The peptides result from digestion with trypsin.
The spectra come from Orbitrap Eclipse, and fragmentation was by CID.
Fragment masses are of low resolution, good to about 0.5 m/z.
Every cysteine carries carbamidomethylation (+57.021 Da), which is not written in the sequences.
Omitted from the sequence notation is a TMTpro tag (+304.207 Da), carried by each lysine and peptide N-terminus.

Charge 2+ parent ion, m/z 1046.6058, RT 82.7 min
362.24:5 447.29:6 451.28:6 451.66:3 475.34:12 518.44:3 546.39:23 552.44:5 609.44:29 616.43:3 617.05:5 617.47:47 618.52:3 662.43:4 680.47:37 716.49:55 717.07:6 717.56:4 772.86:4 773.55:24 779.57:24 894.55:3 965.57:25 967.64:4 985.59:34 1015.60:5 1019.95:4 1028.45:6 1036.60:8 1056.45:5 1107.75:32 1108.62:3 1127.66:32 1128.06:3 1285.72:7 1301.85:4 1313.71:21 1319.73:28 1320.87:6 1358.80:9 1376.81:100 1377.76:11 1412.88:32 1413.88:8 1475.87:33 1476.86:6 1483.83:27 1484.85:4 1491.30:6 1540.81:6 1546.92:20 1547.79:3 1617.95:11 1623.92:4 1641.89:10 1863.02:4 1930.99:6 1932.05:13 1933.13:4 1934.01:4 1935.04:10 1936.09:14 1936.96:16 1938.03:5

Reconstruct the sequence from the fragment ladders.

The neutral mass of the precursor (m/z 1046.6058, 2+) is 2091.197 Da.

y series read C-terminus first; origin at water plus a proton (19.018):
y1 451.28: +432.26 = K(+304.21)
y2 552.44: +101.16 = T
y3 609.44: +57.00 = G
y4 680.47: +71.03 = A
y5 779.57: +99.10 = V
y6 965.57: +186.00 = W
y7 1036.60: +71.03 = A
y8 1107.75: +71.15 = A
y10 1319.73: +211.98 = a gap (could be D + P, or L/I + V, in either order)
y11 1376.81: +57.08 = G
y12 1475.87: +99.06 = V
y13 1546.92: +71.05 = A
y14 1617.95: +71.03 = A
MH+ exceeds the last y ion by 474.25, corresponding to a gap (could be A + V, or G + L/I, after taking off the terminal +304.21, in either order)

b fragments, read from the N-terminus, starting with one proton (1.007):
b1 362.24: +361.23 = G with the terminal +304.21
b2 475.34: +113.10 = L/I
b3 546.39: +71.05 = A
b4 617.47: +71.08 = A
b5 716.49: +99.02 = V
b6 773.55: +57.06 = G
b8 985.59: +212.04 = a gap (could be D + P, or L/I + V, in either order)
b10 1127.66: +142.07 = a gap consistent with A + A
b11 1313.71: +186.05 = W
b12 1412.88: +99.17 = V
b13 1483.83: +70.95 = A
b14 1540.81: +56.98 = G
b15 1641.89: +101.08 = T
Final b -> MH+ less water: 432.30 = K(+304.21)

What the steps support is GLAAVG[gap 212.04]AAWVAGTK; they leave the rest open. Read L as L or I.

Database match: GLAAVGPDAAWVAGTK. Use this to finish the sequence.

PD weighs 212.080, for the gap of 212.04.
The peptide's calculated mass is 2091.197 Da.

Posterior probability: 0.99
Interpreted peaks: 451.28 [y1+] | 552.44 [y2+] | 609.44 [y3+] | 680.47 [y4+] | 779.57 [y5+] | 965.57 [y6+] | 1036.60 [y7+] | 1107.75 [y8+] | 1319.73 [y10+] | 1376.81 [y11+] | 1475.87 [y12+] | 1546.92 [y13+] | 1617.95 [y14+] | 362.24 [b1+] | 475.34 [b2+] | 546.39 [b3+] | 617.47 [b4+] | 716.49 [b5+] | 773.55 [b6+] | 985.59 [b8+] | 1127.66 [b10+] | 1313.71 [b11+] | 1412.88 [b12+] | 1483.83 [b13+] | 1540.81 [b14+] | 1641.89 [b15+] | 662.43 [y4-H2O+] | 1301.85 [y10-H2O+] | 1358.80 [y11-H2O+] | 967.64 [b8-H2O+] | 1623.92 [b15-H2O+] | 447.29 [a2+] | 518.44 [a3+] | 1285.72 [a11+] | 618.52 [b4+ iso1] | 1108.62 [y8+ iso1] | 1320.87 [y10+ iso1] | 1377.76 [y11+ iso1] | 1413.88 [b12+ iso1] | 1476.86 [y12+ iso1] | 1484.85 [b13+ iso1] | 1547.79 [y13+ iso1]